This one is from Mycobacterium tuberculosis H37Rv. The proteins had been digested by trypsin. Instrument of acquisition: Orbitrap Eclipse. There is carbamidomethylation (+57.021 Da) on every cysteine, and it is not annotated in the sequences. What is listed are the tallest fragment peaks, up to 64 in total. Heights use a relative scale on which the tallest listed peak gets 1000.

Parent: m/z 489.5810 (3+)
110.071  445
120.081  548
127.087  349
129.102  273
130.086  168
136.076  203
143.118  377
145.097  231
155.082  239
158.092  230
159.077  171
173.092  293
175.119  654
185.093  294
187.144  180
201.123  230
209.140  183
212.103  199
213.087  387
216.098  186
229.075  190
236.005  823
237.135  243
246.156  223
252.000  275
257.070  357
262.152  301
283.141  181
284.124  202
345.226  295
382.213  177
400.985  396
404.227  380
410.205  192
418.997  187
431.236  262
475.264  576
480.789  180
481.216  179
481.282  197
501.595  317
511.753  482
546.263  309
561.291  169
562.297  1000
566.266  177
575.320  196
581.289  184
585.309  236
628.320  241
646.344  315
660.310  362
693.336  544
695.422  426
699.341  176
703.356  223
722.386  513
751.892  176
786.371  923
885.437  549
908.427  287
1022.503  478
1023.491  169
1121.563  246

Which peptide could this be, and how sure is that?
- ATATTISQMSASAAR | almost certain, 99%

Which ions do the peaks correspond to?
145.10 is a2 | 155.08 is b2-H2O | 158.09 is y1-NH3 | 173.09 is b2 | 175.12 is y1 | 246.16 is y2 | 404.23 is y4 | 475.26 is y5 | 562.30 is y6 | 646.34 is b7 | 693.34 is y7 | 908.43 is y9
Further peaks fit a co-eluting peptide: VAPDAPNAVVHVSCGHVAR (4+, m/z 489.75): 345.23 is y3 | 699.34 is y6 | 786.37 is y7 | 885.44 is y8 | 1022.50 is y9 | 1121.56 is y10